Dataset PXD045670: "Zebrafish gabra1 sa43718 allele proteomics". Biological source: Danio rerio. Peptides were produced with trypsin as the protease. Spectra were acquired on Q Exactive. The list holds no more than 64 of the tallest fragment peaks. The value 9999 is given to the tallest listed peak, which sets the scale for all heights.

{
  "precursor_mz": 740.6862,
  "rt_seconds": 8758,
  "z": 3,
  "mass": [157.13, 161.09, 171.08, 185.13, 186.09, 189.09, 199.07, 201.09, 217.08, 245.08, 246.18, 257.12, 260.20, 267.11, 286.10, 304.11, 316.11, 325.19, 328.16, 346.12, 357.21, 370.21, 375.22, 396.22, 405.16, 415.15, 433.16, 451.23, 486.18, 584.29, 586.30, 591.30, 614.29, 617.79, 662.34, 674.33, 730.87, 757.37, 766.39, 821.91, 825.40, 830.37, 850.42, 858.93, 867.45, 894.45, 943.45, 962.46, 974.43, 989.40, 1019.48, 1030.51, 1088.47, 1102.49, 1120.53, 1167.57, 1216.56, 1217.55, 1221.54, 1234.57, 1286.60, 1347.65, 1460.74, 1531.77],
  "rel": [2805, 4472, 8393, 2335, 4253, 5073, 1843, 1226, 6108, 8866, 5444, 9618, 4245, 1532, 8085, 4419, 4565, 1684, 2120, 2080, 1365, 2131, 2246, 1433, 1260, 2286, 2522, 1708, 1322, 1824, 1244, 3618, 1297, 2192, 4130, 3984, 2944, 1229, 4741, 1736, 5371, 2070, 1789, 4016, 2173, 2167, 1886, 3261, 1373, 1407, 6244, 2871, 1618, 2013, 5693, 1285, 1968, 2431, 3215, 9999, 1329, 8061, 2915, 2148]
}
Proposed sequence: STDEAGQALLNTGHYASEEVK (confident)
PTMs: none
Molecular formula: C93H146N26O37
Error: +1.1 ppm
Backbone bonds with an ion: 16 of 20
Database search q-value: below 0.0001
Protein's organism: Danio rerio
Neutral mass: 2219.037 Da
Order not shown by the fragments: S1-T2, G6-Q7, S17-E18, V20-K21
Fragment matches:
- 246.18: y2
- 375.22: y3
- 591.30: y5
- 662.34: y6
- 825.40: y7
- 962.46: y8
- 1019.48: y9
- 1120.53: y10
- 1234.57: y11
- 617.79: y11(2+)
- 1347.65: y12
- 674.33: y12(2+)
- 1460.74: y13
- 730.87: y13(2+)
- 1531.77: y14
- 766.39: y14(2+)
- 858.93: y16(2+)
- 894.45: y17(2+)
- 189.09: b2
- 304.11: b3
- 433.16: b4
- 357.21: y3-H2O
- 1216.56: y11-H2O
- 1217.55: y11-NH3
- 821.91: y15-NH3(2+)
- 850.42: y16-NH3(2+)
- 171.08: b2-H2O
- 286.10: b3-H2O
- 415.15: b4-H2O
- 486.18: b5-H2O
- 161.09: a2
- 405.16: a4
- 157.13: int(AL-CO)
- 185.13: int(AL)
- 186.09: int(GQ)
- 199.07: int(TD-H2O)
- 201.09: int(EA)
- 217.08: int(TD)
- 245.08: int(DE)
- 257.12: int(AGQ)
- 316.11: int(DEA)
- 328.16: int(AGQA)
- 346.12: int(TDE)
- 370.21: int(GQAL)